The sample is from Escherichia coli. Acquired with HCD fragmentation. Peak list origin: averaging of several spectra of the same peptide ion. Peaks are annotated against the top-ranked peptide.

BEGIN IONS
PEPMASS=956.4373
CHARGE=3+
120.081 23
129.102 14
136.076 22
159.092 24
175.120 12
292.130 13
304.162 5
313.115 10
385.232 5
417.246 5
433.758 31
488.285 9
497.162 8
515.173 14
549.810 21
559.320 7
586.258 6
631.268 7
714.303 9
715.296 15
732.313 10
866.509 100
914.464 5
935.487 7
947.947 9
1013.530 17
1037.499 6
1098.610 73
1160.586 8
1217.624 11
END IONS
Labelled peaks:
mz,ion
175.120,y1+
304.162,y2+
417.246,y3+
488.285,y4+
559.320,y5+
385.232,y7++
866.509,y8+
433.758,y8++
1217.624,y11+
313.115,b4+
515.173,b6+
715.296,b8+
497.162,b6-H2O+
292.130,internal-GFS
120.081,F immonium
Potential peptides:
1. Q[Gln->pyro-Glu]GGSSDVTPNGFSAM[Oxidation]NTGFM[Oxidation]PPLAAIER | probable
Modified residues: cyclisation to pyroglutamate on Q1, oxidation on M15 and oxidation on M20
Elemental formula: C122H187N33O43S2
Explained intensity: 53%
Residues the ladder does not order: Q1-S4, S5-D6, V7-T8, P9-T17, G18-M20, P22-L23